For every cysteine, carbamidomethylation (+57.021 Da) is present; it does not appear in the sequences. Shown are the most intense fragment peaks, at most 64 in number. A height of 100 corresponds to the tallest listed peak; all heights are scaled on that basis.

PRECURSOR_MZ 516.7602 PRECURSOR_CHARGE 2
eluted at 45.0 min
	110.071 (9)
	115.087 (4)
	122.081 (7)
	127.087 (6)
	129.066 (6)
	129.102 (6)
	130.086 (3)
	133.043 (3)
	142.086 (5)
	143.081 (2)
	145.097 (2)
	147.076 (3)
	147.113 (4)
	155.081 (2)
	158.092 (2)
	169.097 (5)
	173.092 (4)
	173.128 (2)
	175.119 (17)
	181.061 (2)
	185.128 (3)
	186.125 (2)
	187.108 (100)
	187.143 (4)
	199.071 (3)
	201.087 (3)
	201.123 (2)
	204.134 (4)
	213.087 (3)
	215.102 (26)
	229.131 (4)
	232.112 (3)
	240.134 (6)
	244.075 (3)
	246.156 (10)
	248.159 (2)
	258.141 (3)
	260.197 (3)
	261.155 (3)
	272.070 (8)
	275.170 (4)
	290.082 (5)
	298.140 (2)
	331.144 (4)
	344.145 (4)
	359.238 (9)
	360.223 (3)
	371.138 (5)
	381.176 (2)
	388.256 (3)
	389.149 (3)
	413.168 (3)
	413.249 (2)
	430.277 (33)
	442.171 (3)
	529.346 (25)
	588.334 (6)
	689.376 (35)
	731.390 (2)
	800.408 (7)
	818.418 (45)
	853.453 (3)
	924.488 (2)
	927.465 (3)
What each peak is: 175.119 [y1 +R], 246.156 [y2 +A], 359.238 [y3 +L], 430.277 [y4 +A], 529.346 [y5 +V], 689.376 [y6 +C], 818.418 [y7 +E], 215.102 [b2 +DV], 344.145 [b3 +E], 158.092 [y1-NH3], 229.131 [y2-NH3], 413.249 [y4-NH3], 800.408 [y7-H2O], 187.108 [a2], 185.128 [internal-AL], 272.070 [internal-EC-H2O], 290.082 [internal-EC], 331.144 [internal-CVA], 371.138 [internal-VEC-H2O], 389.149 [internal-VEC], 133.043 [imm C(cam)]
What it could be:
#1 DVECVALAR (prob. 99%)
Modifications: only the fixed ones | Precursor mass error: -1.1 ppm | Matched intensity: 70% | Bond coverage: 7 of 8 | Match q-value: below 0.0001 | Order not fixed by the main ion series: D1-V2

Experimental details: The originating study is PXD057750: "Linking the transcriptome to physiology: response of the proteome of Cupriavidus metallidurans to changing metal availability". Organism(s): Cupriavidus metallidurans CH34. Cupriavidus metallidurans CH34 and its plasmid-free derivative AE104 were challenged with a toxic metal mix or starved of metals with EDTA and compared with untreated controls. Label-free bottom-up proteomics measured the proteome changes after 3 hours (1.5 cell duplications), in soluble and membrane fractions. The sample: medium: Tris-buffered mineral salt medium with sodium gluconate. Digestion protease: trypsin. Fragmentation: HCD; instrument: Orbitrap Exploris 480.